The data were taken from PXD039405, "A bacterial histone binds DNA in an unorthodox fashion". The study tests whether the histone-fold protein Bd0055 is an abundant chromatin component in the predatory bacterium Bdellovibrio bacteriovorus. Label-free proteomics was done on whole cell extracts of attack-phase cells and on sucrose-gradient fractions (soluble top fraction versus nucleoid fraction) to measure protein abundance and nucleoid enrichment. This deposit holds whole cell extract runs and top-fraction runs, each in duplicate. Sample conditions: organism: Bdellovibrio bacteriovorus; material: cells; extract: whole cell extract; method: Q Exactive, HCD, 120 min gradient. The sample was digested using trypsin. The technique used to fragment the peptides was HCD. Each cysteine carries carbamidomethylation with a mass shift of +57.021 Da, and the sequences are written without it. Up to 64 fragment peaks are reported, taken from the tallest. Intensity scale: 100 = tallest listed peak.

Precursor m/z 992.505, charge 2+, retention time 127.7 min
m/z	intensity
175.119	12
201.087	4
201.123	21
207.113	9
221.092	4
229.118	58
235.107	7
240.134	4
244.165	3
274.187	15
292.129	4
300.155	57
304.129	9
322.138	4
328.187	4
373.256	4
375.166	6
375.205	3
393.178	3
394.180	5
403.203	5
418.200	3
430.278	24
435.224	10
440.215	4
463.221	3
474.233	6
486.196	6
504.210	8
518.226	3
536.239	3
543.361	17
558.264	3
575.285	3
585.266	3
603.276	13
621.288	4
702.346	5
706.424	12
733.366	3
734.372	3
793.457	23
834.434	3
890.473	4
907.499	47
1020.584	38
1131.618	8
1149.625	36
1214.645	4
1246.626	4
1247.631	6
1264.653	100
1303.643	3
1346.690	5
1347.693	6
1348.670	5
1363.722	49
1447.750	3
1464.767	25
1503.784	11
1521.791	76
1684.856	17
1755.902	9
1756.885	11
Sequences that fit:
  VEAYGTVDELNSYLGVVR (almost certain, 99%)
Mods: none
Formula: C88H138N22O30
Share of listed intensity explained: 87%
Cleavages seen: 16 of 17
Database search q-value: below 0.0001
Observed mass: 1982.995 Da
Assigned peaks:
175.119	12	y1+
201.087	4	internal EA
201.123	21	a2+
207.113	9	internal AY-CO
221.092	4	internal YG
229.118	58	b2+
235.107	7	internal AY
240.134	4	n/a
244.165	3	n/a
274.187	15	y2+
292.129	4	internal AYG
300.155	57	b3+
304.129	9	internal YGT-H2O
322.138	4	internal YGT
328.187	4	n/a
373.256	4	y3+
375.166	6	n/a
375.205	3	n/a
393.178	3	internal AYGT
394.180	5	n/a
403.203	5	n/a
418.200	3	n/a
430.278	24	y4+
435.224	10	a4+
440.215	4	n/a
463.221	3	b4+
474.233	6	n/a
486.196	6	n/a
504.210	8	n/a
518.226	3	n/a
536.239	3	n/a
543.361	17	y5+
558.264	3	n/a
575.285	3	n/a
585.266	3	n/a
603.276	13	b6-H2O+
621.288	4	b6+
702.346	5	b7-H2O+
706.424	12	y6+
733.366	3	n/a
734.372	3	n/a
793.457	23	y7+
834.434	3	n/a
890.473	4	y8-NH3+
907.499	47	y8+
1020.584	38	y9+
1131.618	8	y10-H2O+
1149.625	36	y10+
1214.645	4	n/a
1246.626	4	n/a
1247.631	6	y11-NH3+
1264.653	100	y11+
1303.643	3	n/a
1346.690	5	y12-NH3+
1347.693	6	y12-NH3+ isotope
1348.670	5	n/a
1363.722	49	y12+
1447.750	3	y13-NH3+
1464.767	25	y13+
1503.784	11	y14-H2O+
1521.791	76	y14+
1684.856	17	y15+
1755.902	9	y16+
1756.885	11	n/a